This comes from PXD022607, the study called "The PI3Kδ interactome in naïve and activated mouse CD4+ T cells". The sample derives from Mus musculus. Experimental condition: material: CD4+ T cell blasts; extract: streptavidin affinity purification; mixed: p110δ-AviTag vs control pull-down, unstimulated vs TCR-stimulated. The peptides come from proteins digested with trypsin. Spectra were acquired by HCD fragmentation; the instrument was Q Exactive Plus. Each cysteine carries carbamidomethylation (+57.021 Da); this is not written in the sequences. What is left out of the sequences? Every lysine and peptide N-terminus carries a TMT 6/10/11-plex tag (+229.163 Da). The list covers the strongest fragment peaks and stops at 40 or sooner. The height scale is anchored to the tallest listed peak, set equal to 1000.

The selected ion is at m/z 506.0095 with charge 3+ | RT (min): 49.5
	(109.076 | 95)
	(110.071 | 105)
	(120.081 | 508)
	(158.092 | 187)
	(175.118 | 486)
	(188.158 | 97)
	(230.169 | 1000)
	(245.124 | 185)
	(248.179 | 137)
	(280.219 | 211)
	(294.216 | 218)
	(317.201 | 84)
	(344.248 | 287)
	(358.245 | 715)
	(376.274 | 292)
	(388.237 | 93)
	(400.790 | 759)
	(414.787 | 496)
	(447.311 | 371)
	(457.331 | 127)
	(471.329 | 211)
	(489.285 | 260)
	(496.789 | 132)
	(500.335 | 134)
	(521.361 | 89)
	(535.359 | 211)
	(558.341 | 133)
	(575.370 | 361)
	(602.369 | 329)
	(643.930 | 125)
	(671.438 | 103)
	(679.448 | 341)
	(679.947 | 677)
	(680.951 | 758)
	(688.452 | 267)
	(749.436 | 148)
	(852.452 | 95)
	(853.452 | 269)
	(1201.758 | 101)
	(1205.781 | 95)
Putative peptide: KQILQAK
ID confidence: 0.75
Close rivals: KQLLQAK 0.25
I/L variants: identical fragment masses.
Neutral mass: 1515.007 Da
Ions assigned under the best match: 376.274 y1 | 447.311 y2 | 575.370 y3 | 688.452 y4 | 294.216 b1(2+) | 358.245 b2(2+) | 414.787 b3(2+) | 471.329 b4(2+) | 535.359 b5(2+) | 558.341 y3-17 | 500.335 prec-17(3+) | 230.169 whole tag